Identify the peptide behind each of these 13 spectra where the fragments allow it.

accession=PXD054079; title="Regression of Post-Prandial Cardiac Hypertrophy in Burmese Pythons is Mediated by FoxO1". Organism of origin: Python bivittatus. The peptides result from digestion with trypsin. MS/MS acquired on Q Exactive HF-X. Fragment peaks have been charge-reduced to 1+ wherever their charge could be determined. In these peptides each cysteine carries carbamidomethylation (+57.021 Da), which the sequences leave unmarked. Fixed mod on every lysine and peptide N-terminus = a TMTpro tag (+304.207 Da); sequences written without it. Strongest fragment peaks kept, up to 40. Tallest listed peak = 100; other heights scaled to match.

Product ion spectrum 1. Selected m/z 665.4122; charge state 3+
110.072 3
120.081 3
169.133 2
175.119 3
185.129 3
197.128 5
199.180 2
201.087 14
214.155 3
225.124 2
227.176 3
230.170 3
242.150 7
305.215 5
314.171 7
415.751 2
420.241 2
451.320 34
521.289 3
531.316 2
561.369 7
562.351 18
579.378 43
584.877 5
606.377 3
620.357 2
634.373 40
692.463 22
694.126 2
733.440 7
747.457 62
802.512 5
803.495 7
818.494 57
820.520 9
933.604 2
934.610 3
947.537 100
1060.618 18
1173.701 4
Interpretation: DTILAELLQIQK picked at isotope +1 (confident)
Modifications: only the fixed ones
Elemental formula: C78[13C]14H159N17[15N]4O26
Cleavages seen: 11 of 11
Source protein: DNA helicase (ATRX, A0A9F2KW69)
Observed mass: 1993.215 Da (M+1 peak)
Fragment assignments:
- 185.129: internal-LA
- 199.180: internal-IL-28
- 201.087: internal-AE
- 214.155: internal-LQ-28
- 227.176: internal-IL
- 242.150: internal-LQ
- 305.215: tag ion
- 314.171: internal-LAE
- 420.241: b1
- 451.320: y1
- 521.289: b2
- 561.369: y2-18
- 562.351: y2-17
- 579.378: y2
- 606.377: a3
- 634.373: b3
- 692.463: y3
- 747.457: b4
- 802.512: y4-18
- 803.495: y4-17
- 818.494: b5
- 820.520: y4
- 933.604: y5
- 934.610: y5 iso1
- 947.537: b6
- 1060.618: b7
- 1173.701: b8

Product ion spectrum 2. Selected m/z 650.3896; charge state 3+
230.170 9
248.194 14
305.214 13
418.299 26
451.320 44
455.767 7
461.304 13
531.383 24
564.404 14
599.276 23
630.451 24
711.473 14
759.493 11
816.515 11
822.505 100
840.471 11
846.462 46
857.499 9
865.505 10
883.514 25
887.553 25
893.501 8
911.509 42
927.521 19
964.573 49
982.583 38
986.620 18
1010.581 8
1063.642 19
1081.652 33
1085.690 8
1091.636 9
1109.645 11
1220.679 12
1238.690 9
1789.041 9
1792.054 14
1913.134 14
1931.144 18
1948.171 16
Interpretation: LIVEGAVVEFIK with an aluminium ion in place of three protons (+23.958 Da); the site is not settled (probable)
Source protein: Titin (TTN, A0A9F5I8Y1)
Observed mass: 1948.147 Da
Fragment assignments:
- 305.214: tag ion
- 418.299: b1
- 451.320: y1
- 531.383: b2
- 564.404: y2
- 630.451: b3
- 711.473: y3
- 759.493: b4
- 816.515: b5
- 846.462: y4-18
- 887.553: b6
- 986.620: b7
- 1085.690: b8
- 1220.679: b9-18
- 1238.690: b9

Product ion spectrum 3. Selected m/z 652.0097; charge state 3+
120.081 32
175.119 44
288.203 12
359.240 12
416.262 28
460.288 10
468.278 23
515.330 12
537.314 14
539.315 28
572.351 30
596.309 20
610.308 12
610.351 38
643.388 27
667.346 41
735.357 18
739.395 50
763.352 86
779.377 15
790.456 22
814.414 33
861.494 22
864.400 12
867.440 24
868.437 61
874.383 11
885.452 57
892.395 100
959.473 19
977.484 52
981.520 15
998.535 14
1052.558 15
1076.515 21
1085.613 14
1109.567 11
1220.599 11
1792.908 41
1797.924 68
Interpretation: YAAEEIAFATVTALR with an aluminium ion in place of three protons (+23.958 Da) (unlocalised) (probable)
Source protein: Fructose-bisphosphate aldolase (ALDOA, A0A9F2MXU9)
Observed mass: 1953.007 Da
Fragment assignments:
- 120.081: F immonium
- 175.119: y1
- 288.203: y2
- 359.240: y3
- 460.288: y4
- 468.278: b1
- 539.315: b2
- 610.351: b3
- 735.357: y14-17^2
- 763.352: b4
- 864.400: a5
- 874.383: b5-18
- 892.395: b5
- 1076.515: b7

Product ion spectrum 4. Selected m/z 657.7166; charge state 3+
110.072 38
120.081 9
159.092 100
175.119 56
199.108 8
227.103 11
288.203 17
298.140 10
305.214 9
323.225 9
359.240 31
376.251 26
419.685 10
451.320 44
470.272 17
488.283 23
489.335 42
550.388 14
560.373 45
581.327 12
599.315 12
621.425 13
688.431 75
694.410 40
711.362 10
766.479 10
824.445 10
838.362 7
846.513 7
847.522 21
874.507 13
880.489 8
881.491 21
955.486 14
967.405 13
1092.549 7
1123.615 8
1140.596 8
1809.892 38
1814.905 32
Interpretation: EFLWIEPEAVK picked at isotope +2 (confident)
Modifications: only the fixed ones
Elemental formula: C82[13C]14H147N15[15N]4O24
Cleavages seen: 7 of 10
Source protein: C-type mannose receptor 2 (LOC103060548, A0A9F2R1L7)
Observed mass: 1970.128 Da (M+2 peak)
Fragment assignments:
- 120.081: F immonium
- 159.092: W immonium
- 298.140: internal-PEA
- 305.214: tag ion
- 451.320: y1
- 550.388: y2
- 581.327: b2
- 621.425: y3
- 694.410: b3
- 847.522: y5
- 880.489: b4
- 881.491: b4 iso1

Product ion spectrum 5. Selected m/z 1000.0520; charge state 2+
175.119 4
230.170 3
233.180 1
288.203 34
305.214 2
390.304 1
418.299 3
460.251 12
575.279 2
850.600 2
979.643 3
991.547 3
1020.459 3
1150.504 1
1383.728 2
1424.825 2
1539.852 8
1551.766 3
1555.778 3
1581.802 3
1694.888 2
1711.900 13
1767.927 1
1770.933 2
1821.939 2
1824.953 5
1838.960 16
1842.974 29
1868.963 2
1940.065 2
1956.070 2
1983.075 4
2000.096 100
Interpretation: IKESQTEN[+0.9840]GDLR (confident)
Modifications: deamidation on N8
Elemental formula: C72[13C]14H145N19[15N]4O30
Cleavages seen: 7 of 11
Source protein: PDZ and LIM domain protein 5 isoform X1 (PDLIM5, A0A9F5IT30)
Observed mass: 1998.089 Da
Fragment assignments:
- 175.119: y1
- 288.203: y2
- 305.214: tag ion
- 390.304: a1
- 418.299: b1
- 460.251: y4
- 575.279: y5
- 850.600: b2
- 979.643: b3
- 991.547: precursor-17^2
- 1020.459: y9
- 1424.825: b7
- 1539.852: b8
- 1581.802: y11
- 1711.900: b10

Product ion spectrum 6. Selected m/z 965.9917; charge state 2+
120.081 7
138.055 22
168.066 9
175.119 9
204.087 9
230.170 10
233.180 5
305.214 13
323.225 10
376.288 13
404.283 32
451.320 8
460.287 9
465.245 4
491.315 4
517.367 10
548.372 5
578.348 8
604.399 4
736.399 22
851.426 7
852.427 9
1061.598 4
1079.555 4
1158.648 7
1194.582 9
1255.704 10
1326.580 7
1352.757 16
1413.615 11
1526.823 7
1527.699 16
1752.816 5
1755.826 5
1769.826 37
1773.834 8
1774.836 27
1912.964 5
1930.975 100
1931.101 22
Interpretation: VLSGSSEDDFEATLR picked at isotope +1 (confident)
Modifications: only the fixed ones
Elemental formula: C76[13C]7H133N19[15N]2O31
Cleavages seen: 7 of 14
Source protein: Liprin-beta-2 isoform X1 (PPFIBP2, A0A9F5IDR1)
Observed mass: 1929.969 Da (M+1 peak)
Fragment assignments:
- 120.081: F immonium
- 175.119: y1
- 305.214: tag ion
- 376.288: a1
- 404.283: b1
- 460.287: y4
- 517.367: b2
- 604.399: b3
- 736.399: y6
- 851.426: y7
- 852.427: y7 iso1
- 1079.555: b8
- 1194.582: b9
- 1326.580: y12
- 1413.615: y13

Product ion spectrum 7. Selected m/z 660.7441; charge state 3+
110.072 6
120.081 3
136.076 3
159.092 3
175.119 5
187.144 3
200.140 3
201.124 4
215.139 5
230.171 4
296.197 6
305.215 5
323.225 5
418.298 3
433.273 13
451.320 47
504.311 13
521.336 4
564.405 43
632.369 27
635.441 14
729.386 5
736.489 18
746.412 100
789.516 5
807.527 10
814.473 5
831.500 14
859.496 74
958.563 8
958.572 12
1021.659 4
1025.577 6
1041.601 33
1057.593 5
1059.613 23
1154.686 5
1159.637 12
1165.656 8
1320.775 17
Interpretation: QAQNIVTLATAIK picked at isotope +1 (confident)
Modifications: only the fixed ones
Elemental formula: C76[13C]14H157N19[15N]4O25
Cleavages seen: 12 of 12
Source protein: Citramalyl-CoA lyase, mitochondrial (LOC103054680, A0A9F2WG84)
Observed mass: 1979.210 Da (M+1 peak)
Fragment assignments:
- 187.144: internal-TL-28
- 201.124: internal-VT
- 215.139: internal-TL
- 305.215: tag ion
- 433.273: b1
- 451.320: y1
- 504.311: b2
- 564.405: y2
- 632.369: b3
- 635.441: y3
- 729.386: b4-17
- 736.489: y4
- 746.412: b4
- 789.516: y5-18
- 807.527: y5
- 831.500: a5
- 859.496: b5
- 958.563: b6
- 1021.659: y7
- 1041.601: b7-18
- 1059.613: b7
- 1154.686: b8-18

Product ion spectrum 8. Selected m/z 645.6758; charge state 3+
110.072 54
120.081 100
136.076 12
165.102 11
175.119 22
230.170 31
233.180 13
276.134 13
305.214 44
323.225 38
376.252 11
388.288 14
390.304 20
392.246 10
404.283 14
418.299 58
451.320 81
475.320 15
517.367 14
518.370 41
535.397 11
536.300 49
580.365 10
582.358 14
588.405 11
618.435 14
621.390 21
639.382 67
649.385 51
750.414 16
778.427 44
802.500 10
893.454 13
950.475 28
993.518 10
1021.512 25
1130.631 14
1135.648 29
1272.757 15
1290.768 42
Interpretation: SSGIEN[+0.9840]GAFQGMK (confident)
Modifications: deamidation on N6
Elemental formula: C71[13C]14H137N17[15N]4O27S
Cleavages seen: 10 of 12
Source protein: Decorin (DCN, A0A9F2R0L6)
Observed mass: 1934.006 Da
Fragment assignments:
- 120.081: F immonium
- 276.134: internal-FQ
- 305.214: tag ion
- 392.246: b1
- 451.320: y1
- 536.300: b3
- 582.358: y2
- 621.390: a4
- 639.382: y3
- 649.385: b4
- 750.414: y4-17
- 778.427: b5
- 893.454: b6
- 950.475: b7
- 993.518: a8
- 1021.512: b8

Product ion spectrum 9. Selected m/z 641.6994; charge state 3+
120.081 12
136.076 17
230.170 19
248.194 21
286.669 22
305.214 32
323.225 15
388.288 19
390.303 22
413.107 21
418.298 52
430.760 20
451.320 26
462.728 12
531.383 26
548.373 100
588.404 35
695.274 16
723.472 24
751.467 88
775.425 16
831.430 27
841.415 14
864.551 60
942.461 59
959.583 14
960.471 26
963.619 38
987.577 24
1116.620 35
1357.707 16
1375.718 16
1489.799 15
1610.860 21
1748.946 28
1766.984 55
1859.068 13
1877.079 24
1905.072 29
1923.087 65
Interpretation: ILGYIVEMQPK, carrying an aluminium ion in place of three protons (+23.958 Da) at an undetermined site (probable)
Source protein: Titin (TTN, A0A9F5I8Y1)
Observed mass: 1922.076 Da
Fragment assignments:
- 136.076: Y immonium
- 305.214: tag ion
- 390.303: a1
- 413.107: internal-E[+23.9581]MQ
- 418.298: b1
- 451.320: y1
- 531.383: b2
- 548.373: y2
- 588.404: b3
- 723.472: a4
- 751.467: b4
- 864.551: b5
- 942.461: y5-18
- 960.471: y5
- 963.619: b6
- 1116.620: b7
- 1357.707: b9-18
- 1375.718: b9
- 1923.087: precursor

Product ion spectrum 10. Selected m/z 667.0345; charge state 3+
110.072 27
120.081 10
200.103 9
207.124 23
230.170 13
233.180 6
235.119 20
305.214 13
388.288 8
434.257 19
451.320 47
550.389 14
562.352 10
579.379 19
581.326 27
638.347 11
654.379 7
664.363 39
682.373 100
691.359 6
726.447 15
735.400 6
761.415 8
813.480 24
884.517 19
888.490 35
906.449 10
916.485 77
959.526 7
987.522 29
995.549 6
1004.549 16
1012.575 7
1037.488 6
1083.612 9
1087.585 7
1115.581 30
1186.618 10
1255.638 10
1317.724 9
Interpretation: QEESQMPSQVVK picked at isotope +1 (likely)
Observed mass: 1998.082 Da (M+1 peak)
Fragment assignments:
- 305.214: tag ion
- 451.320: y1
- 550.389: y2
- 691.359: b3
- 906.449: b5
- 1037.488: b6

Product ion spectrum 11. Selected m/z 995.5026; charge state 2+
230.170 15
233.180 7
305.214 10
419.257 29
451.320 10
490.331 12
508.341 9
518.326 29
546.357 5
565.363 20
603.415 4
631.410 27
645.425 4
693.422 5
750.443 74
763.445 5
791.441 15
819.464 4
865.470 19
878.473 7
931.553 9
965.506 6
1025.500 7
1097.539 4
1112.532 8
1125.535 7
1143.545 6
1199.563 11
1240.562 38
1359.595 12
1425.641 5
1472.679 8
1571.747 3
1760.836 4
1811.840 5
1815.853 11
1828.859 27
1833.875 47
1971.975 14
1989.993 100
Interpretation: NVLCSSCN[+0.9840]GQGGK (confident)
Modifications: deamidation on N8
Elemental formula: C68[13C]14H138N20[15N]4O28S2
Cleavages seen: 12 of 12
Source protein: DnaJ homolog subfamily A member 2 (DNAJA2, A0A9F2WKC7)
Observed mass: 1988.991 Da
Fragment assignments:
- 305.214: tag ion
- 419.257: b1
- 451.320: y1
- 490.331: a2
- 508.341: y2
- 518.326: b2
- 565.363: y3
- 603.415: a3
- 631.410: b3
- 693.422: y4
- 750.443: y5
- 763.445: a4
- 791.441: b4
- 865.470: y6
- 878.473: b5
- 965.506: b6
- 1025.500: y7
- 1097.539: a7
- 1112.532: y8
- 1125.535: b7
- 1199.563: y9
- 1240.562: b8
- 1359.595: y10
- 1425.641: b10
- 1472.679: y11
- 1571.747: y12
- 1989.993: precursor

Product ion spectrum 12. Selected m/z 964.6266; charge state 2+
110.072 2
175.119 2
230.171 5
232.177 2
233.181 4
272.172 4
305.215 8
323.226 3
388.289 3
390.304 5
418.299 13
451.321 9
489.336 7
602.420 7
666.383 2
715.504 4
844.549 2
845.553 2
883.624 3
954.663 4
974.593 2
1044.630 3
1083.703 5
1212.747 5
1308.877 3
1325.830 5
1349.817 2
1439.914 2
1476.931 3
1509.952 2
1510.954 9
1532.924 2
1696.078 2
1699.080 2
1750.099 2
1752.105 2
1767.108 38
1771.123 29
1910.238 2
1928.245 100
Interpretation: IALLEEAKK picked at isotope +1 (confident)
Modifications: only the fixed ones
Elemental formula: C70[13C]21H158N14[15N]6O23
Cleavages seen: 8 of 8
Source protein: Radixin isoform X1 (RDX, A0A9F2QYL4)
Observed mass: 1927.239 Da (M+1 peak)
Fragment assignments:
- 305.215: tag ion
- 390.304: a1
- 418.299: b1
- 451.321: y1
- 489.336: b2
- 602.420: b3
- 715.504: b4
- 844.549: b5
- 845.553: b5 iso1
- 883.624: y2
- 954.663: y3
- 1044.630: b7
- 1083.703: y4
- 1212.747: y5
- 1325.830: y6
- 1476.931: b8
- 1509.952: y8
- 1510.954: y8 iso1

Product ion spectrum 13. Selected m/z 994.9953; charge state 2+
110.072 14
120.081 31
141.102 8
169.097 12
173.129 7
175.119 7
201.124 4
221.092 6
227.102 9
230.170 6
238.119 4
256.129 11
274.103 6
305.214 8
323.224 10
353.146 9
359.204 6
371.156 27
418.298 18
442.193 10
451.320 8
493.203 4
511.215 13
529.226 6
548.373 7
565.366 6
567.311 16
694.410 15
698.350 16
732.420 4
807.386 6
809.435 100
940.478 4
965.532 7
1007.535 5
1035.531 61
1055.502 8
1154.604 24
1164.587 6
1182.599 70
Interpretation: LFEDPEFPASDASLF (probable)
Modifications: only the fixed ones
Elemental formula: C87[13C]7H134N16[15N]2O29
Cleavages seen: 6 of 14
Source protein: Calpain-5-like (LOC103051404, A0A9F2NHM3)
Observed mass: 1987.976 Da
Cleavage: one end was not made by the enzyme
Fragment assignments:
- 120.081: F immonium
- 141.102: internal-PA-28
- 169.097: internal-PA
- 173.129: internal-SL-28
- 201.124: internal-SL
- 227.102: internal-PE
- 238.119: internal-PAS-18
- 256.129: internal-PAS
- 274.103: internal-ASD
- 305.214: tag ion
- 371.156: internal-PASD
- 418.298: b1
- 442.193: internal-PASDA
- 529.226: internal-PASDAS
- 565.366: b2
- 694.410: b3
- 807.386: y8
- 809.435: b4
- 1007.535: a6
- 1035.531: b6
- 1154.604: a7
- 1164.587: b7-18
- 1182.599: b7